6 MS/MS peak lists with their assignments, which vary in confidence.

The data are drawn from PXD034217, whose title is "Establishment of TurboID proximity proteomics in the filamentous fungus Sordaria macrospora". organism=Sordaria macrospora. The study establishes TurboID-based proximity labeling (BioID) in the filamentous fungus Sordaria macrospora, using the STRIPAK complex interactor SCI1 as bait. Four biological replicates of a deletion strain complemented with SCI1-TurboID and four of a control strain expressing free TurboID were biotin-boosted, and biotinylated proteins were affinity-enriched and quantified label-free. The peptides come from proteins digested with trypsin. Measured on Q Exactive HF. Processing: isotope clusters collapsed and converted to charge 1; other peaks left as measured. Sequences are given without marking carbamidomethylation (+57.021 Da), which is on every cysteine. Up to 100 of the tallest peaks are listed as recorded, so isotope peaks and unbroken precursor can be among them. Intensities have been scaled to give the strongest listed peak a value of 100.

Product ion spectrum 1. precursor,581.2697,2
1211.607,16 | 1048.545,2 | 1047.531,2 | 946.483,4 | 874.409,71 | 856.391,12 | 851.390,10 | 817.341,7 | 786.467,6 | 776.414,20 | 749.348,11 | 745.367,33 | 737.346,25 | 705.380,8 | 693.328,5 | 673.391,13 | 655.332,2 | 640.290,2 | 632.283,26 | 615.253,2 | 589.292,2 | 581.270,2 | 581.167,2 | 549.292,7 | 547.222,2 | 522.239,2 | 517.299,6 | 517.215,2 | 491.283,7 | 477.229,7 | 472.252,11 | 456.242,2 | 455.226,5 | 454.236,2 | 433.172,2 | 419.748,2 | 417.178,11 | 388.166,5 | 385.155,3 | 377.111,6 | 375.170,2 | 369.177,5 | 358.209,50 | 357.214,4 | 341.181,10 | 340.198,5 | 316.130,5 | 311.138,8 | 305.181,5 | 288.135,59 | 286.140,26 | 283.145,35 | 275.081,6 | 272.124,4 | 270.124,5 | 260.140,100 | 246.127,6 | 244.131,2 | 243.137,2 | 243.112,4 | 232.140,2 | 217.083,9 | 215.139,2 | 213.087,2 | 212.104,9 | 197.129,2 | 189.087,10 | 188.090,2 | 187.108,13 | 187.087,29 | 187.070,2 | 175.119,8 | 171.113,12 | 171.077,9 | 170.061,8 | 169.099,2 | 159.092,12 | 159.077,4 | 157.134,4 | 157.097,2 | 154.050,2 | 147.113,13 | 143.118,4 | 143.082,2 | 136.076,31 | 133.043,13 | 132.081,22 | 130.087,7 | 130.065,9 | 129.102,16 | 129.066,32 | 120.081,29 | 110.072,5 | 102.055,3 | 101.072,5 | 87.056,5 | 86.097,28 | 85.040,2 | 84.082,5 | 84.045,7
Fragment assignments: 147.113 is y_1, 358.209 is y_3, 472.252 is y_4, 632.283 is y_5, 745.367 is y_6, 874.409 is y_7, 288.135 is b_2, 417.178 is b_3, 129.102 is y_1-H2O, 130.087 is y_1-NH3, 244.131 is y_2-NH3, 340.198 is y_3-H2O, 341.181 is y_3-NH3, 455.226 is y_4-NH3, 615.253 is y_5-NH3, 522.239 is y_8-NH3++, 270.124 is b_2-H2O, 260.140 is a_2, 581.270 is precursor++, 212.104 is NP internal, 215.139 is EI-CO internal, 243.137 is EI internal, 275.081 is CN internal, 316.130 is WE internal, 388.166 is ICN internal, 84.045 is immonium E-H2O, 84.082 is immonium K-NH3, 86.097 is immonium L/I, 87.056 is immonium N, 102.055 is immonium E, 133.043 is immonium C(cam), 159.092 is immonium W
Top candidate: TWEICNPNK (0.99)

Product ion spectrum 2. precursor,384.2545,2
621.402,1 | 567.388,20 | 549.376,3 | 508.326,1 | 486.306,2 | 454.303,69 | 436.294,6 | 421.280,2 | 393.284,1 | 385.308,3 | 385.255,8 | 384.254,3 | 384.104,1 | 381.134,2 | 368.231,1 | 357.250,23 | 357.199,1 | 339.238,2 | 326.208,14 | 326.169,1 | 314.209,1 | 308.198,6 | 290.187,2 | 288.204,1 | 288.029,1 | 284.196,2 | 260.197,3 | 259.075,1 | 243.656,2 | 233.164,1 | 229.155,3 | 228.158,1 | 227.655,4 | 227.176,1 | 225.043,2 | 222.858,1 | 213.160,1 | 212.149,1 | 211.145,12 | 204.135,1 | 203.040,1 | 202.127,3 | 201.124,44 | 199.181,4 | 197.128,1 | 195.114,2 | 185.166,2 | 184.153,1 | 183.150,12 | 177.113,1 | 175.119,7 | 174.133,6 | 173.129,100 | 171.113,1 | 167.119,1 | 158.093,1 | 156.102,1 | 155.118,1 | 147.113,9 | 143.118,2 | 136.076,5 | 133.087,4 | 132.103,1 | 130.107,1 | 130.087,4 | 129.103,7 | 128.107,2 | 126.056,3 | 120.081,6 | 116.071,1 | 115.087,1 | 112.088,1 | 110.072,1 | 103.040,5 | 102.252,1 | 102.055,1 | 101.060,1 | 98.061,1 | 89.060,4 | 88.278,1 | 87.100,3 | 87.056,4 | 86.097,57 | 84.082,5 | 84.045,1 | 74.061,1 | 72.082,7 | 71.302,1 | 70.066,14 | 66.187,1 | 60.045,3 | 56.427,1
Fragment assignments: 147.113 is y_1, 260.197 is y_2, 357.250 is y_3, 454.303 is y_4, 227.655 is y_4++, 567.388 is y_5, 284.196 is y_5++, 201.124 is b_2, 314.209 is b_3, 621.402 is b_6, 129.103 is y_1-H2O, 130.087 is y_1-NH3, 339.238 is y_3-H2O, 436.294 is y_4-H2O, 60.045 is a_1, 173.129 is a_2, 384.254 is precursor++, 167.119 is PP-CO internal, 183.150 is LP-CO internal, 195.114 is PP internal, 199.181 is LL-CO internal, 211.145 is LP internal, 227.176 is LL internal, 308.198 is LPP internal, 421.280 is LLPP internal, 70.066 is immonium P, 84.082 is immonium K-NH3, 86.097 is immonium L/I, 87.100 is immonium L/I isotope, 130.107 is y_1-H2O isotope, 174.133 is a_2 isotope, 184.153 is LP-CO internal isotope, 202.127 is b_2 isotope, 212.149 is LP internal isotope, 228.158 is y_4++ isotope
Top candidate: SLLPPLK (0.99)

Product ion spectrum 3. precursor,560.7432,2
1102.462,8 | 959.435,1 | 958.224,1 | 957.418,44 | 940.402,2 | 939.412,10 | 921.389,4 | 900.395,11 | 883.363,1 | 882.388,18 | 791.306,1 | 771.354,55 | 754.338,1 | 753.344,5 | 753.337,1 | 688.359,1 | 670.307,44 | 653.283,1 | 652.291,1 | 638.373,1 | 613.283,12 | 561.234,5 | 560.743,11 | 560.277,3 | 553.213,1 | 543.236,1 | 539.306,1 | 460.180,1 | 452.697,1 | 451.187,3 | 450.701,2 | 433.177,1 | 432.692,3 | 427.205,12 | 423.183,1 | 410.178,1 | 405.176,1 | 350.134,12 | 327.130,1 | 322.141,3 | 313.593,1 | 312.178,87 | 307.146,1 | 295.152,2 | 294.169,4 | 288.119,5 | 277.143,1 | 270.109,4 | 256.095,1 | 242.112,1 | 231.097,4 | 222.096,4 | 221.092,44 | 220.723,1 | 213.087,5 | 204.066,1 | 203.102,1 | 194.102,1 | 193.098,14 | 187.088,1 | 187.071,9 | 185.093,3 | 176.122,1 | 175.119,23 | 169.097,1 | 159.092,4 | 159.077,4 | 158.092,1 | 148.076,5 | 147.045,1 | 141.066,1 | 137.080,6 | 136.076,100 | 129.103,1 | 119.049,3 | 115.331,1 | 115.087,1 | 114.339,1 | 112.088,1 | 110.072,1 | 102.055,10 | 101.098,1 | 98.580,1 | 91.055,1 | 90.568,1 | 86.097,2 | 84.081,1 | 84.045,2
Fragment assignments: 175.119 is y_1, 312.178 is y_2, 427.205 is y_3, 613.283 is y_4, 307.146 is y_4++, 670.307 is y_5, 771.354 is y_6, 900.395 is y_7, 450.701 is y_7++, 957.418 is y_8, 221.092 is b_2, 350.134 is b_3, 451.187 is b_4, 158.092 is y_1-NH3, 294.169 is y_2-H2O, 295.152 is y_2-NH3, 410.178 is y_3-NH3, 652.291 is y_5-H2O, 653.283 is y_5-NH3, 753.344 is y_6-H2O, 882.388 is y_7-H2O, 883.363 is y_7-NH3, 939.412 is y_8-H2O, 791.306 is b_7-H2O, 193.098 is a_2, 322.141 is a_3, 560.743 is precursor++, 141.066 is TG-H2O internal, 159.077 is TG internal, 187.071 is GE internal, 203.102 is ET-CO internal, 213.087 is ET-H2O internal, 231.097 is ET internal, 270.109 is GET-H2O internal, 288.119 is GET internal, 460.180 is TGWD internal, 84.045 is immonium E-H2O, 102.055 is immonium E, 110.072 is immonium H, 112.088 is immonium R-NH3, 136.076 is immonium Y, 159.092 is immonium W, 137.080 is immonium Y isotope, 176.122 is y_1 isotope, 194.102 is a_2 isotope, 222.096 is b_2 isotope
Top candidate: YGETGWDHR (0.99)

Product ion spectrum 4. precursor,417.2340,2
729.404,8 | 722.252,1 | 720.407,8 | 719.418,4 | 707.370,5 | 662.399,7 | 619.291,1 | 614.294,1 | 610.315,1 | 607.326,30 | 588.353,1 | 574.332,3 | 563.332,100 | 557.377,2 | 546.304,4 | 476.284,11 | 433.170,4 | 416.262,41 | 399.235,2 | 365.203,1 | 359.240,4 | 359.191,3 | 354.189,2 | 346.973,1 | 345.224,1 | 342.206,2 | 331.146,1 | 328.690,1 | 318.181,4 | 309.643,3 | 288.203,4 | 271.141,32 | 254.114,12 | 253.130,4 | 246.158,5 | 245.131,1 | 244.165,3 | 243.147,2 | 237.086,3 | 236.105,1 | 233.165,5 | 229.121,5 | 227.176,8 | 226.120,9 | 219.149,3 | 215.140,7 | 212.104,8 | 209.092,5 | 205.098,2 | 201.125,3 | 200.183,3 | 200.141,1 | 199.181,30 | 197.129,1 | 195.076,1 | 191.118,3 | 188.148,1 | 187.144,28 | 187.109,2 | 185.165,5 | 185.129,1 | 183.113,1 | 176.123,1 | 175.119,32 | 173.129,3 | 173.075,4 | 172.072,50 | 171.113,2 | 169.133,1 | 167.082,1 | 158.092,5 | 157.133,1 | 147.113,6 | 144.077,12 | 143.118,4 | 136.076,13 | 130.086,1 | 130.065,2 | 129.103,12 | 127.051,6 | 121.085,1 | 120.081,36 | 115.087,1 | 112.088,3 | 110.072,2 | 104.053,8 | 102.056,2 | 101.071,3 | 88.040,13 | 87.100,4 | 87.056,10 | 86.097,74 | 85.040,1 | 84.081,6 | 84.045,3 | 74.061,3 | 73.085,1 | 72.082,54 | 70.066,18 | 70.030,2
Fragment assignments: 175.119 is y_1, 246.158 is y_2, 359.240 is y_3, 563.332 is y_5, 662.399 is y_6, 719.418 is y_7, 172.072 is b_2, 271.141 is b_3, 158.092 is y_1-NH3, 399.235 is y_4-NH3, 546.304 is y_5-NH3, 253.130 is b_3-H2O, 254.114 is b_3-NH3, 87.056 is a_1, 144.077 is a_2, 243.147 is a_3, 143.118 is GL-CO internal, 157.133 is LA-CO internal, 171.113 is GL internal, 185.129 is LA internal, 205.098 is FG internal, 318.181 is FGL internal, 72.082 is immonium V, 86.097 is immonium L/I, 112.088 is immonium R-NH3, 120.081 is immonium F, 73.085 is immonium V isotope, 87.100 is immonium L/I isotope, 121.085 is immonium F isotope, 173.075 is b_2 isotope, 176.123 is y_1 isotope
Top candidate: NGVFGLAR (0.99)

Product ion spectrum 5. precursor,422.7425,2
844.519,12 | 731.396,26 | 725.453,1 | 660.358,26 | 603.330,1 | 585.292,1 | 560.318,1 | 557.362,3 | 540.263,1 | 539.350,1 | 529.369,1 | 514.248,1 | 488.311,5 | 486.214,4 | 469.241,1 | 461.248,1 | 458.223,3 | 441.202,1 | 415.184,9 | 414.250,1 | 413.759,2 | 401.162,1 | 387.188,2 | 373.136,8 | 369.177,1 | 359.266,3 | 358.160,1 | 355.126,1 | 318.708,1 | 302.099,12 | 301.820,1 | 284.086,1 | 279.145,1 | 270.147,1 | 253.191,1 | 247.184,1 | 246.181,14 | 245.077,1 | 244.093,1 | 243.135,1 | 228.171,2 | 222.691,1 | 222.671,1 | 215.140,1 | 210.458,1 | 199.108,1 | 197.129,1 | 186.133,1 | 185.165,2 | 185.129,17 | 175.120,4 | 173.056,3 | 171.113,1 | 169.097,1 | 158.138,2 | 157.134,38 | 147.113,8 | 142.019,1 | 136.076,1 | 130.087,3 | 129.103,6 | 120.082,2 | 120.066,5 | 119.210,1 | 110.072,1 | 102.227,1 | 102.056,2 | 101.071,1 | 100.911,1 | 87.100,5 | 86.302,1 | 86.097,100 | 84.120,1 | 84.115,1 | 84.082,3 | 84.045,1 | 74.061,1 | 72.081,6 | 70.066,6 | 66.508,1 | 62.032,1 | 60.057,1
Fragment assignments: 147.113 is y_1, 359.266 is y_3, 488.311 is y_4, 603.330 is y_5, 731.396 is y_6, 486.214 is b_4, 585.292 is b_5, 129.103 is y_1-H2O, 130.087 is y_1-NH3, 458.223 is a_4, 244.093 is QD internal, 245.077 is DE internal, 355.126 is QDE-H2O internal, 373.136 is QDE internal, 72.081 is immonium V, 84.045 is immonium E-H2O, 84.082 is immonium K-NH3, 86.097 is immonium L/I, 101.071 is immonium Q, 102.056 is immonium E, 87.100 is immonium L/I isotope
Top candidate: IQDEVIK (0.60); else IQDEIVK (0.05)
The order of two neighbouring residues is in doubt.

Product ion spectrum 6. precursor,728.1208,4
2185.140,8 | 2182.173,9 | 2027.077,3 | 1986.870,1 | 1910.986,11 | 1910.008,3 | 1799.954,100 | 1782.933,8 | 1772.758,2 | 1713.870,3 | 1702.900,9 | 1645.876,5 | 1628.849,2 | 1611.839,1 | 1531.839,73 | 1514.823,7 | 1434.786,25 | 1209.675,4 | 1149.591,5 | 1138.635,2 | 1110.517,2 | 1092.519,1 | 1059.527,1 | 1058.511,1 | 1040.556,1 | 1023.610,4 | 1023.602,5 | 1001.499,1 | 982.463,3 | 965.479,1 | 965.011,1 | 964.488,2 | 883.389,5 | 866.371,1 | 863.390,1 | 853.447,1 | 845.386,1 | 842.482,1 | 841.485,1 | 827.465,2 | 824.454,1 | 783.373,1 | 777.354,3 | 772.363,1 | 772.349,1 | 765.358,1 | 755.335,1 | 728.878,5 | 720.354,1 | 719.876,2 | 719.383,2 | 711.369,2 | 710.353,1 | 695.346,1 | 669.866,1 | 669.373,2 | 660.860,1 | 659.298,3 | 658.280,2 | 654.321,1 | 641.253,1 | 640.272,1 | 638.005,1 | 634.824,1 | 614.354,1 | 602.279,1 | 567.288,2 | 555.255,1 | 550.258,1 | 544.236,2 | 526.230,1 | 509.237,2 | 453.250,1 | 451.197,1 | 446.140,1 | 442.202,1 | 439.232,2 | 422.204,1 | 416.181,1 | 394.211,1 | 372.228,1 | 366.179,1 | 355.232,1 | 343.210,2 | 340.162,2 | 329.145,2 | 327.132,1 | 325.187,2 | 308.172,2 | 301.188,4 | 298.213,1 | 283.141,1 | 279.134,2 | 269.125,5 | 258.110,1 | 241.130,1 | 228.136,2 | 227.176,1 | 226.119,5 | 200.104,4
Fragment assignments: 343.210 is y_3, 355.232 is y_6++, 1023.602 is y_9, 1138.635 is y_10, 1209.675 is y_11, 669.373 is y_12++, 1434.786 is y_13, 1531.839 is y_14, 1645.876 is y_15, 1702.900 is y_16, 1799.954 is y_17, 2027.077 is y_19, 200.104 is b_2, 329.145 is b_3, 416.181 is b_4, 544.236 is b_5, 658.280 is b_7, 755.335 is b_8, 883.389 is b_9, 982.463 is b_10, 1110.517 is b_11, 660.860 is y_12-NH3++, 1514.823 is y_14-NH3, 1628.849 is y_15-NH3, 1782.933 is y_17-NH3, 1910.008 is y_18-H2O, 1910.986 is y_18-NH3, 526.230 is b_5-H2O, 640.272 is b_7-H2O, 641.253 is b_7-NH3, 866.371 is b_9-NH3, 1092.519 is b_11-H2O, 226.119 is PQ internal, 228.136 is QV internal, 258.110 is QE internal, 269.125 is PGN internal, 283.141 is GPQ internal, 325.187 is PQV internal, 340.162 is QGGP internal, 366.179 is PGNP internal, 394.211 is PPQA internal, 453.250 is PQVQ internal, 509.237 is PPQAD internal
Top candidate: AQESQGGPQVQPGNPPQADVSQPLRPAR (0.99)